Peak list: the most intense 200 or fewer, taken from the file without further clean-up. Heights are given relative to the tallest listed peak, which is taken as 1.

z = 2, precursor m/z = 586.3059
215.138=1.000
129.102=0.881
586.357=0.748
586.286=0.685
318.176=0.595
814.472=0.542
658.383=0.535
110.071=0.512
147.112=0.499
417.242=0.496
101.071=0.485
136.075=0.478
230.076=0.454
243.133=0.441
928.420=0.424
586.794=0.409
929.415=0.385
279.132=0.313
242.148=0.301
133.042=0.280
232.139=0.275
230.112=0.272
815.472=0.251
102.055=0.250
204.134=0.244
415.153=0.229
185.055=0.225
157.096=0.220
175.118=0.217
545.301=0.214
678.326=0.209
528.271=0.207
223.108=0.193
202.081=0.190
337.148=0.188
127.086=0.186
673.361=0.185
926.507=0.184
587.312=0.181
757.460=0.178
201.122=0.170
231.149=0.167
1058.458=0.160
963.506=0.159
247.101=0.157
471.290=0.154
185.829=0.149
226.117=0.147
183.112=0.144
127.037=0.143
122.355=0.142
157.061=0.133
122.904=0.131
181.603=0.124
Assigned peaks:
147.11: y1+
204.13: y2+
318.18: y3+
417.24: y4+
545.30: y5+
658.38: y6+
757.46: y7+
814.47: y8+
230.08: b2+
415.15: b4+
129.10: y1-H2O+
528.27: y5-NH3+
202.08: a2+
101.07: imm(Q)
815.47: y8+ 13C
Candidates:
1. NDQGVLQVNGK [99%]
Elemental formula: C48H82N16O18
Mass error: -1.8 ppm
Share of listed intensity explained: 36%
Cleavages seen: 9 of 10
Order not fixed by the main ion series: N1-D2

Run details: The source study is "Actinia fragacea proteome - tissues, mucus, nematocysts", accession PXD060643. Source species: Actinia fragacea. Conditions of this sample: extract: SDT buffer protein extract, trypsin digest. Enzyme used for proteolysis: trypsin. The mass spectrometer was Q Exactive HF.